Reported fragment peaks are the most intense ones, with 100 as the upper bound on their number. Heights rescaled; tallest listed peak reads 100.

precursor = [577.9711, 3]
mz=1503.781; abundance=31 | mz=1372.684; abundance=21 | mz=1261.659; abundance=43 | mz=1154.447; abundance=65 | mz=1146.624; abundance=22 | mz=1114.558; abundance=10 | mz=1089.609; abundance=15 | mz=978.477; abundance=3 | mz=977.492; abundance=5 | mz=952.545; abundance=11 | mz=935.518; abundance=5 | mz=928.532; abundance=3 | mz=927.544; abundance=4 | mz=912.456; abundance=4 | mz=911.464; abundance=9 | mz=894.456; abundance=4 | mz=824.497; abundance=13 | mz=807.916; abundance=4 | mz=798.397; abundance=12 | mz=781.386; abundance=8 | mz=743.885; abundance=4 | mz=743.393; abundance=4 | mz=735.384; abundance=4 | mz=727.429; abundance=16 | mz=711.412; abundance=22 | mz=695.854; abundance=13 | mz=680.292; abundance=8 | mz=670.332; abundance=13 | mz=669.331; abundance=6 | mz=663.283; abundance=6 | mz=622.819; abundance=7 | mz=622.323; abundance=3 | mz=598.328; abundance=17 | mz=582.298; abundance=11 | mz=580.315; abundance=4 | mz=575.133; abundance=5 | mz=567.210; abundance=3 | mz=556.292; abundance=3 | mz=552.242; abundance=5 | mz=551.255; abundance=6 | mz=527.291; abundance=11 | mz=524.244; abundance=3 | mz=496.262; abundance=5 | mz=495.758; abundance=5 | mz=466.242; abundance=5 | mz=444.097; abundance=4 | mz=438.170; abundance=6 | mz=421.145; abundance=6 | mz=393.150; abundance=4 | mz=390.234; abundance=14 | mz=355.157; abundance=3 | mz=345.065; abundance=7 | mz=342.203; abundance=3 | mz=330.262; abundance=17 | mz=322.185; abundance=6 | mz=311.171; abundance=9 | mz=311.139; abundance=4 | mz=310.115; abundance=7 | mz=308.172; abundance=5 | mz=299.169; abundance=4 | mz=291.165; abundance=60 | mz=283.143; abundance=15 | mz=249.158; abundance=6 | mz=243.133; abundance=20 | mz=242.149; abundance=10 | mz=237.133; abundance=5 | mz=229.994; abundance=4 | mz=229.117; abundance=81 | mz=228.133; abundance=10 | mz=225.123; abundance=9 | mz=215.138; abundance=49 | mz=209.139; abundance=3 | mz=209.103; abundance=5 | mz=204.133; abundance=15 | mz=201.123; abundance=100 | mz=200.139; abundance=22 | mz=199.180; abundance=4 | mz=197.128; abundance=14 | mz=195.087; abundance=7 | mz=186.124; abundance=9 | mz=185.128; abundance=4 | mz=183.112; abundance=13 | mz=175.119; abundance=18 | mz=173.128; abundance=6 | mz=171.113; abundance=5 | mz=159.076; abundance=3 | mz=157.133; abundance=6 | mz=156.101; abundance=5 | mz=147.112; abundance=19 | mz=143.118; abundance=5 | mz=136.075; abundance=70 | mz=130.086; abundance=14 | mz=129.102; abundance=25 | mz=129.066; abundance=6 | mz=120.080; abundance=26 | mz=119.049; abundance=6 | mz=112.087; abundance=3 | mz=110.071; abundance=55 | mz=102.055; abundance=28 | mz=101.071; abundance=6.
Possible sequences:
1. VELEN[Deamidated]GHQILAHVSGK, probability 98%
Monoisotopic mass: 1730.8951 Da | Precursor error: -2.1 ppm | Explained intensity: 60% | Cleavages seen: 14 of 15 | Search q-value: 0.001 | Neutral mass: 1730.891 Da | Residues whose order the peaks leave open: V1-E2
Labelled peaks: 101.071 (imm. Q), 102.055 (imm. E), 110.071 (imm. H), 129.102 (y1-H2O), 130.086 (y1-NH3), 147.112 (y1), 157.133 (internal-LA-CO), 185.128 (internal-LA), 186.124 (y2-H2O), 195.087 (internal-GH), 201.123 (a2), 204.133 (y2), 209.103 (internal-AH), 209.139 (internal-HV-CO), 215.138 (internal-EL-CO), 225.123 (internal-EL-H2O), 229.117 (b2), 237.133 (internal-HV), 242.149 (internal-QI), 243.133 (internal-EL), 291.165 (y3), 308.172 (internal-AHV), 310.115 (internal-N[Deamidated]GH), 322.185 (internal-LAH), 342.203 (b3), 390.234 (y4), 438.170 (internal-N[Deamidated]GHQ), 527.291 (y5), 580.315 (y6-H2O), 598.328 (y6), 622.323 (y12-H2O^2), 622.819 (y12-NH3^2), 695.854 (y13^2), 711.412 (y7), 743.393 (y14-H2O^2), 743.885 (y14-NH3^2), 807.916 (y15-H2O^2), 824.497 (y8), 952.545 (y9), 1089.609 (y10), 1146.624 (y11), 1261.659 (y12), 1372.684 (y13-H2O), 1503.781 (y14)

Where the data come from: Enzyme: trypsin. Data were collected on Q Exactive. Fragments with a clear isotope pattern were recalculated as singly charged ions.